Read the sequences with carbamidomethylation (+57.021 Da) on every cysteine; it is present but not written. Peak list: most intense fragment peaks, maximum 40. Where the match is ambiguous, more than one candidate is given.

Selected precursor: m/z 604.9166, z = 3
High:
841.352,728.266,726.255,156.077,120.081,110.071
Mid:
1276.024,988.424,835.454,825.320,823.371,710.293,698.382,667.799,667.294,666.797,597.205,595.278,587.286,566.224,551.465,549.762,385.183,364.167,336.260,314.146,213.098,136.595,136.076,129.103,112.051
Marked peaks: immonium F 120.08, immonium H 110.07, b7 841.35, y6 726.26, b6 728.27, y7 825.32, y1-H2O 129.10, b8 988.42, y3 364.17, y5 566.22
Proposed peptides:
1. THMDENLFVCSDCGK (very likely, 90%)
Modifications: only the fixed ones
Chemical formula: C73H113N21O27S3
Mass error: +0.2 ppm
Cleavages seen: 6 of 14
Protein: Zinc finger protein 629 (ZNF629, Q9UEG4)
Position in protein: 507-521
Organism: Homo sapiens
Order not fixed by the main ion series: T1-N6, S11-D12, C13-K15

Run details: Sample organism: Homo sapiens. Sample conditions: material: cell lysate affinity pull-down. The peptides result from digestion with trypsin. Measured on Q Exactive Plus (HCD).